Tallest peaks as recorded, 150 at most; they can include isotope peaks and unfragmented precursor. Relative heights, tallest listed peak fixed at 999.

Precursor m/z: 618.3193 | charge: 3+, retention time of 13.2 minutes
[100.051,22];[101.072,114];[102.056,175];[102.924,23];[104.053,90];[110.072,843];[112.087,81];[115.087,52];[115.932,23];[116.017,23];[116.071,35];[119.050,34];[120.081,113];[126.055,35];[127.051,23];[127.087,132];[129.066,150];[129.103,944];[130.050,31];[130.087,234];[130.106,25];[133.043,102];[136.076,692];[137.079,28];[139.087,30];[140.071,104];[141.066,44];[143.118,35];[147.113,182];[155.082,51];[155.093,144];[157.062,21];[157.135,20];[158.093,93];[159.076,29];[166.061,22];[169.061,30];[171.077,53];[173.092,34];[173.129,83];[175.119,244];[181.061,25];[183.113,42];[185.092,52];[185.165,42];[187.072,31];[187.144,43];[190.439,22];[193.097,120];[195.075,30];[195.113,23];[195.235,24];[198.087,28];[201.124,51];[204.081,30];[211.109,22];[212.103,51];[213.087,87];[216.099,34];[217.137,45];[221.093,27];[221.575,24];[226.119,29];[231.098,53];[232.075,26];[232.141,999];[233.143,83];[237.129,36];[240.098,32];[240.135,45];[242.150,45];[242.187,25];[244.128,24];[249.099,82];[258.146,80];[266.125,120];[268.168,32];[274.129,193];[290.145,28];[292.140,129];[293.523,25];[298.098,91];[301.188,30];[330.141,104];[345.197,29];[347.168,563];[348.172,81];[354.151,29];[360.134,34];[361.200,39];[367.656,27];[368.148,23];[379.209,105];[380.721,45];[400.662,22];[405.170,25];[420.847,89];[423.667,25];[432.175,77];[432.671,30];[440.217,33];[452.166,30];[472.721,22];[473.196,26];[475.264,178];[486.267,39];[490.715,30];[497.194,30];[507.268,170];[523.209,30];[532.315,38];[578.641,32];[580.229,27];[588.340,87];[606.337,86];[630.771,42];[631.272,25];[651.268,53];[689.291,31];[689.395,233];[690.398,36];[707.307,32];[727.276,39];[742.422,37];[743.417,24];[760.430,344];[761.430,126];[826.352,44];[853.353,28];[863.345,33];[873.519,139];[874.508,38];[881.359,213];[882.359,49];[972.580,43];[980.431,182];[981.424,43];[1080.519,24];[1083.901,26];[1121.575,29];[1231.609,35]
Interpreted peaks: y1 (175.119), y2 (232.141), y3 (347.168), y4 (475.264), y5 (588.340), y6 (689.395), y6++ (345.197), y7 (760.430), y7++ (380.721), y8 (873.519), y9 (972.580), b2 (155.082), b3 (292.140), b4 (452.166), b5 (523.209), b6 (651.268), b8 (881.359), b9 (980.431), b9++ (490.715), y1-NH3 (158.093), y3-NH3 (330.141), y7-H2O (742.422), b3-H2O (274.129), b7-H2O++ (367.656), b7-NH3++ (368.148), b8-H2O (863.345), b8-H2O++ (432.175), a2 (127.087), int(AT) (173.092), int(C[+57.0215]A-CO) (204.081), int(TE-H2O) (213.087), int(TE) (231.098), int(C[+57.0215]A) (232.075), int(LK) (242.187), int(KN[+0.9840]) (244.128), int(HC[+57.0215]) (298.098), int(C[+57.0215]AQ) (360.134), int(HC[+57.0215]AQ) (497.194), Imm-Q (101.072), Imm-E (102.056), Imm-H (110.072), Imm-R-NH3 (112.087), Imm-C(cam) (133.043), y2 isotope (233.143), y3 isotope (348.172), y6 isotope (690.398), y7 isotope (761.430), b8 isotope (882.359)
Peptide: GPHC[+57.0215]AQTEVIATLKN[+0.9840]GR, 99%
PTMs: carbamidomethylation on C4 and deamidation on N15
Molecular formula: C77H129N25O26S
Precursor error: +5.4 ppm
Intensity explained: 52%
Bond coverage: 14 of 16
Protein match: Growth-regulated alpha protein (CXCL1, P09341)
Residues: 66-82
Organism: Homo sapiens
Residues the ladder does not order: G1-P2, T7-E8

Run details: Source species: Homo sapiens. The fragments were produced by HCD.